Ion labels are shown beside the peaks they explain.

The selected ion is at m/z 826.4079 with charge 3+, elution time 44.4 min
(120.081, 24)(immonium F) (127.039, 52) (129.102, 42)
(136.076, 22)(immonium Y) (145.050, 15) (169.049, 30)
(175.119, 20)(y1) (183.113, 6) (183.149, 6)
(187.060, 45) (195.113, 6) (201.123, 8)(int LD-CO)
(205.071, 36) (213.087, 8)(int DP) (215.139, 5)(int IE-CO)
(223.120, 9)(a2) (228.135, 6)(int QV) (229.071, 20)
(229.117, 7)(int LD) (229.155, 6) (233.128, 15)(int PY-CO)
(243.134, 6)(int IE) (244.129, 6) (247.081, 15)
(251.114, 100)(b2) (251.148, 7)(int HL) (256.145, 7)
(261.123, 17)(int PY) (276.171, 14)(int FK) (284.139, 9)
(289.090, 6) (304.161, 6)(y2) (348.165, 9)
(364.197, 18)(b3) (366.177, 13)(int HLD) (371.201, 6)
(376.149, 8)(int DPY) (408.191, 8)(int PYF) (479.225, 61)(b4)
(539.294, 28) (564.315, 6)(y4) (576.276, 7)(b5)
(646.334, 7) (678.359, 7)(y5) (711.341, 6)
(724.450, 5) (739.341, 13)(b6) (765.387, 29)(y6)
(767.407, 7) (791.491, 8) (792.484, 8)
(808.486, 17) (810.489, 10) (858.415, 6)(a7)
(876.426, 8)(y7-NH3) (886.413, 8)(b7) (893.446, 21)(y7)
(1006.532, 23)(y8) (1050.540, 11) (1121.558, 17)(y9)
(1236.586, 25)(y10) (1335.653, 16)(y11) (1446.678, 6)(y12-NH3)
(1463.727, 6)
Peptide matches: {"[Acetyl]-AHLDPYFKQVDDLQSNFIER": "99%"}
PTMs: acetylation on the N-terminus | Chemical formula: C112H165N29O35 | Theoretical neutral mass: 2476.2023 Da | Explained intensity: 57% | Source protein: Beta-Ala-His dipeptidase (AA0117_g7085, A0A177DVY3) | Location: 2-21

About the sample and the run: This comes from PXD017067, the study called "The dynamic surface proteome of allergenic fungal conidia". Conditions of this sample: organism: Alternaria alternata; material: resting conidia. Proteolysis: trypsin. The data come from Q Exactive.